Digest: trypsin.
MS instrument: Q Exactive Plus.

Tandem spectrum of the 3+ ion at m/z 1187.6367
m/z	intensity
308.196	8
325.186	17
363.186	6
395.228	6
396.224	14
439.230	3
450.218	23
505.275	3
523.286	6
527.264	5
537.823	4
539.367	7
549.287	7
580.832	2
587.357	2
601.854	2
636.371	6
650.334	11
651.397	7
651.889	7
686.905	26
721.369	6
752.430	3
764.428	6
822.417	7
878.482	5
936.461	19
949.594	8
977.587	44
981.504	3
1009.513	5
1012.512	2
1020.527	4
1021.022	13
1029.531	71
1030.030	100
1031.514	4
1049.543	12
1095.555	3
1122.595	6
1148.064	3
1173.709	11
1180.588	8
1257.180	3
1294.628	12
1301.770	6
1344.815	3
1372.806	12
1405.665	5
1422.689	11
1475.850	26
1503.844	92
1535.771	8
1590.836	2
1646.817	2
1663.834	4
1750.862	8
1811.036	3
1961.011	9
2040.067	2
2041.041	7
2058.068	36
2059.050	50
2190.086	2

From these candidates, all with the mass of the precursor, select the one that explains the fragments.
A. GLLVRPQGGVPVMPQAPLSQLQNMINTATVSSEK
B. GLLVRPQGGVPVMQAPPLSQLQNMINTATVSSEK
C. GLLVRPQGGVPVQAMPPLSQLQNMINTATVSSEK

Final answer: C, GLLVRPQGGVPVQAMPPLSQLQNMINTATVSSEK.

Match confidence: 0.99
Fragment ions: PPL internal (308.196); PVQ internal (325.186); y3 (363.186); PPLS internal (395.228); PVQA internal (396.224); PQGGV internal (439.230); y4 (450.218); PPLSQ internal (523.286); PVQAM internal (527.264); b11(2+) (537.823); b5 (539.367); y5 (549.287); b12(2+) (587.357); PPLSQL internal (636.371); y6 (650.334); b14(2+) (686.905); y7 (721.369); b15(2+) (752.430); y8 (822.417); y9 (936.461); a10 (949.594); b10 (977.587); y19-H2O(2+) (1020.527); y19-NH3(2+) (1021.022); y19(2+) (1029.531); y19(2+)+i (1030.030); y10 (1049.543); b12 (1173.709); y11 (1180.588); y12 (1294.628); b13 (1301.770); a14 (1344.815); b14 (1372.806); y13-NH3 (1405.665); y13 (1422.689); a15 (1475.850); b15 (1503.844); y14 (1535.771); y15-NH3 (1646.817); y15 (1663.834); y16 (1750.862); b18 (1811.036); y18 (1961.011); y19-NH3 (2041.041); y19 (2058.068)